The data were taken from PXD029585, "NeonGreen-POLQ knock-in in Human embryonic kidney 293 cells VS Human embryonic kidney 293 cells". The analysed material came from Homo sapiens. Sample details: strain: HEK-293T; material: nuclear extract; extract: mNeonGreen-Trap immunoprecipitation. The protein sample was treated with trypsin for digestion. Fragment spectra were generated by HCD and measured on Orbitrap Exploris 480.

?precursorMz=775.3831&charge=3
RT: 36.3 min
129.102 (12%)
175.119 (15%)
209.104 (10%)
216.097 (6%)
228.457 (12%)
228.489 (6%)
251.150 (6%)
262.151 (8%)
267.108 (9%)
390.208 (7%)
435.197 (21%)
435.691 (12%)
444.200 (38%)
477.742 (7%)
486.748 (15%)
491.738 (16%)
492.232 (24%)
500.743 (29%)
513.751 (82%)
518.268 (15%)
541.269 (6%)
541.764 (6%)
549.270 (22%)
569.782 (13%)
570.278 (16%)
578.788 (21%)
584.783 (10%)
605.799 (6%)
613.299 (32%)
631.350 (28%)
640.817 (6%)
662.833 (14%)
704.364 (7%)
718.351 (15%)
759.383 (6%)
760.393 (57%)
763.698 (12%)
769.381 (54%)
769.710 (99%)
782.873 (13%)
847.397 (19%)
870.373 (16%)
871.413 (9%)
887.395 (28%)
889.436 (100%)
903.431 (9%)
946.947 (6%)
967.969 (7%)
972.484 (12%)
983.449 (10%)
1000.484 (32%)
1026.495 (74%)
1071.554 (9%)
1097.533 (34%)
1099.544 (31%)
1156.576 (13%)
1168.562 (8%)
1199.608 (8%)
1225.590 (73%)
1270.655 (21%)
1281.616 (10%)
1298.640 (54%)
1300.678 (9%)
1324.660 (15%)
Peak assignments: 175.119 y_1 +R, 262.151 y_2 +S, 390.208 y_3 +Q, 518.268 y_4 +Q, 631.350 y_5 +L, 760.393 y_6 +E, 889.436 y_7 +E, 1026.495 y_8 +H, 513.751 y_8^2, 1097.533 y_9 +A, 549.270 y_9^2, 1168.562 y_10 +A, 584.783 y_10^2, 1225.590 y_11 +G, 613.299 y_11^2, 1324.660 y_12 +V, 662.833 y_12^2, 216.097 b_2 +QS, 887.395 b_8, 444.200 b_8^2, 1000.484 b_9 +L, 500.743 b_9^2, 1099.544 b_10 +V, 1156.576 b_11 +G, 578.788 b_11^2, 1298.640 b_13 +AA, 718.351 b_14^2 +H, 782.873 b_15^2 +E, 847.397 b_16^2 +E, 967.969 b_18^2 +LQ, 870.373 b_8-NH3, 435.197 b_8-H2O^2, 435.691 b_8-NH3^2, 983.449 b_9-NH3, 491.738 b_9-H2O^2, 492.232 b_9-NH3^2, 541.269 b_10-H2O^2, 541.764 b_10-NH3^2, 569.782 b_11-H2O^2, 570.278 b_11-NH3^2, 605.799 b_12-NH3^2, 1281.616 b_13-NH3, 640.817 b_13-H2O^2, 972.484 a_9, 1071.554 a_10, 1270.655 a_13, 769.381 prec-H2O^3, 769.710 prec-NH3^3, 209.104 int. AH, 267.108 int. HE
Candidate sequences: {"QSAERNSNLVGAAHEELQQSR": 0.99}
Theoretical neutral mass: 2323.1265 Da
Matched intensity: 91%
Bonds covered: 14 of 20
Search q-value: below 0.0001
Protein: Prelamin-A/C (LMNA, P02545)
Residues: 276-296
Taxon: Homo sapiens
Neutral mass: 2323.127 Da
Order not shown by the fragments: Q1-S2, A3-N8